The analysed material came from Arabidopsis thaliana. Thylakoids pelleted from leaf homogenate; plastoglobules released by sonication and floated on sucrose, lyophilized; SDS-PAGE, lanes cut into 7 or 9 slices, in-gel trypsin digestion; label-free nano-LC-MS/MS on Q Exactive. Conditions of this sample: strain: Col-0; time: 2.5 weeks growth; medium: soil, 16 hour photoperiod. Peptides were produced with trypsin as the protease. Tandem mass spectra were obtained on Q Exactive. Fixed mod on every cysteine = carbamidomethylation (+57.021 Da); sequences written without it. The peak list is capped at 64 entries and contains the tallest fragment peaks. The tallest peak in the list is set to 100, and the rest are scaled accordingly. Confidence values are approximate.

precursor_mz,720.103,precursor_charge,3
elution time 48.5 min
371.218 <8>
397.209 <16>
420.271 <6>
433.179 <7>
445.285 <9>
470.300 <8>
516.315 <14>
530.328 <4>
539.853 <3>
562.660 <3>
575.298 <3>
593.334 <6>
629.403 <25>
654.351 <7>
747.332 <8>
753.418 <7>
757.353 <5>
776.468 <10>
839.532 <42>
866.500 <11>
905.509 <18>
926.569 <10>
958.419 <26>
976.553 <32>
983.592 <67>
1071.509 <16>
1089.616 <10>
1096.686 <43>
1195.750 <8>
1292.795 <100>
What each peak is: y_4 530.33 | y_5 +V 629.40 | y_7 +PL 839.53 | y_7^2 420.27 | y_8 +S 926.57 | y_9 +G 983.59 | y_10 +I 1096.69 | y_11 +V 1195.75 | y_12 +P 1292.80 | b_5 470.30 | b_8 +PDA 753.42 | b_9 +I 866.50 | int. PDAI 397.21 | int. PDAIPV 593.33
Top hit: IVTGVPDAIPVIGSPLVELLR (secure)
Modified residues: none
Elemental formula: C100H172N24O28
Calculated monoisotopic mass: 2157.2773 Da
Matched intensity: 66%
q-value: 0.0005
Source protein: Cytochrome b6 (petB, P56773)
Location: 150-170
Neutral mass: 2157.287 Da
Order not fixed by the main ion series: I1-V5, P6-A8, P15-L16, E18-R21